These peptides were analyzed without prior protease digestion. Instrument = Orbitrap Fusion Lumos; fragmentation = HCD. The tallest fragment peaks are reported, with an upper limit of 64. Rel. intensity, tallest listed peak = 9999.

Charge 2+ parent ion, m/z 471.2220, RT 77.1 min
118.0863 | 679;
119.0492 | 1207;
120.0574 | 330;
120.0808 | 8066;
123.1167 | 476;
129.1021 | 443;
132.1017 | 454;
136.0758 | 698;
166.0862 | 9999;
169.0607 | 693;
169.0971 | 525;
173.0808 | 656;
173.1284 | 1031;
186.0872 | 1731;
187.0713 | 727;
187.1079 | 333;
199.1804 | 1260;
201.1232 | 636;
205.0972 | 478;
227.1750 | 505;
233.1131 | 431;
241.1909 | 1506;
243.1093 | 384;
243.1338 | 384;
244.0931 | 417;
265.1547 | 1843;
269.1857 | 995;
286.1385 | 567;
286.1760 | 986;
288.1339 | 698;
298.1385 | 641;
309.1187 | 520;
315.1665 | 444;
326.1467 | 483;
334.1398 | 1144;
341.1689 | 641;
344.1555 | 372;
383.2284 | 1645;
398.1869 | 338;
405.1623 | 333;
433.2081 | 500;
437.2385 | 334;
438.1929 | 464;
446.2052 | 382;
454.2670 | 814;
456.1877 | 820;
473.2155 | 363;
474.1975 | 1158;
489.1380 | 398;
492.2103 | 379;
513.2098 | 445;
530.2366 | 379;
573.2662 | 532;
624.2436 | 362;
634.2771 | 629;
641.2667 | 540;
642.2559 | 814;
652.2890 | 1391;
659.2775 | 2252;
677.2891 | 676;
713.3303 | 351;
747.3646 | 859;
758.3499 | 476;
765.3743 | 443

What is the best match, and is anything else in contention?
#1 GQGTFGEVF | 99%

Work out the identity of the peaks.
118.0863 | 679 [?];
119.0492 | 1207 [?];
120.0574 | 330 [?];
120.0808 | 8066 [immonium F];
123.1167 | 476 [?];
129.1021 | 443 [?];
132.1017 | 454 [?];
136.0758 | 698 [?];
166.0862 | 9999 [y1];
169.0607 | 693 [b2-17];
169.0971 | 525 [?];
173.0808 | 656 [?];
173.1284 | 1031 [?];
186.0872 | 1731 [b2];
187.0713 | 727 [int GE];
187.1079 | 333 [?];
199.1804 | 1260 [?];
201.1232 | 636 [?];
205.0972 | 478 [int FG];
227.1750 | 505 [?];
233.1131 | 431 [?];
241.1909 | 1506 [?];
243.1093 | 384 [b3];
243.1338 | 384 [?];
244.0931 | 417 [?];
265.1547 | 1843 [y2];
269.1857 | 995 [?];
286.1385 | 567 [int GEV];
286.1760 | 986 [?];
288.1339 | 698 [?];
298.1385 | 641 [?];
309.1187 | 520 [?];
315.1665 | 444 [?];
326.1467 | 483 [b4-18];
334.1398 | 1144 [int FGE];
341.1689 | 641 [?];
344.1555 | 372 [b4];
383.2284 | 1645 [?];
398.1869 | 338 [?];
405.1623 | 333 [?];
433.2081 | 500 [y4-18];
437.2385 | 334 [?];
438.1929 | 464 [?];
446.2052 | 382 [?];
454.2670 | 814 [?];
456.1877 | 820 [?];
473.2155 | 363 [b5-18];
474.1975 | 1158 [b5-17];
489.1380 | 398 [?];
492.2103 | 379 [?];
513.2098 | 445 [?];
530.2366 | 379 [b6-18];
573.2662 | 532 [?];
624.2436 | 362 [?];
634.2771 | 629 [?];
641.2667 | 540 [?];
642.2559 | 814 [?];
652.2890 | 1391 [?];
659.2775 | 2252 [b7-18];
677.2891 | 676 [b7];
713.3303 | 351 [?];
747.3646 | 859 [?];
758.3499 | 476 [b8-18];
765.3743 | 443 [?]

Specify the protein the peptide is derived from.
Cyclin-dependent kinase 9 (CDK9, P50750), residues 26 to 34.

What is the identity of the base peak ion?
For m/z 166.0862, the assignment is y1: the last residue (F), charge 1+.

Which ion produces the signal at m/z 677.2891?
The signal at m/z 677.2891 is annotated b7: the first 7 residues (GQGTFGE), charge 1+.